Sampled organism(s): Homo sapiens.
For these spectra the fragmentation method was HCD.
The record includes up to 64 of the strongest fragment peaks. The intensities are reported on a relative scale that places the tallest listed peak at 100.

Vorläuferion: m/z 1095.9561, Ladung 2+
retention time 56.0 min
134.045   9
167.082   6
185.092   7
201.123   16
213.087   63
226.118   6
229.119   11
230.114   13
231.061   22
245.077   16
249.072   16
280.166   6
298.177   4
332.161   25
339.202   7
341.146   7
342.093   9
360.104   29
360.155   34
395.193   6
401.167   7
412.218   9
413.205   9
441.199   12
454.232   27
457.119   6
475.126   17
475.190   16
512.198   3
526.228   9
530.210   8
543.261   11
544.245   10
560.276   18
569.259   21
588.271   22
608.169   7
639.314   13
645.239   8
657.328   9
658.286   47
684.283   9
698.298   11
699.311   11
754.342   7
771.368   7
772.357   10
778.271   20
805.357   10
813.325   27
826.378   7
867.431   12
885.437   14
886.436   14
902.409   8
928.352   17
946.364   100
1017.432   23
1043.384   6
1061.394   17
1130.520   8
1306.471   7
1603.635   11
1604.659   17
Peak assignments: 134.045: y1, 167.082: int(PS-H2O), 185.092: int(PS), 201.123: a2, 213.087: int(PD), 226.118: int(PAG), 229.119: b2, 231.061: y2-H2O, 245.077: int(DE), 249.072: y2, 298.177: a3, 332.161: int(FPS), 339.202: int(PAGL), 341.146: int(DPAG), 360.104: y3-H2O, 360.155: int(PDF), 401.167: int(GLDD), 412.218: int(PSIN), 413.205: a4, 441.199: b4, 454.232: int(PAGLD), 543.261: int(PSINM), 544.245: int(PDFPS), 560.276: a5, 569.259: int(PAGLDD), 588.271: b5, 608.169: y5, 657.328: int(PDFPSI), 658.286: int(PSINMD), 754.342: b7-H2O, 772.357: b7, 778.271: y7, 867.431: b8-H2O, 885.437: b8, 886.436: b8 13C, 928.352: y9-H2O, 946.364: y9, 1043.384: y10-H2O, 1061.394: y10, 1130.520: b10, 1306.471: y12, 1603.635: y15
Match: DLPDFPSINMDPAGLDDEDD
Conf.: confident
Modifications: none; Chemical formula: C92H135N21O39S; Theoretical neutral mass: 2189.8947 Da; Precursor mass error: +1.4 ppm; Bond coverage: 11 of 19; Protein: Reticulophagy regulator 3 (RETREG3, Q86VR2); Position in protein: 329-348; Species: Homo sapiens; Precursor neutral mass: 2189.898 Da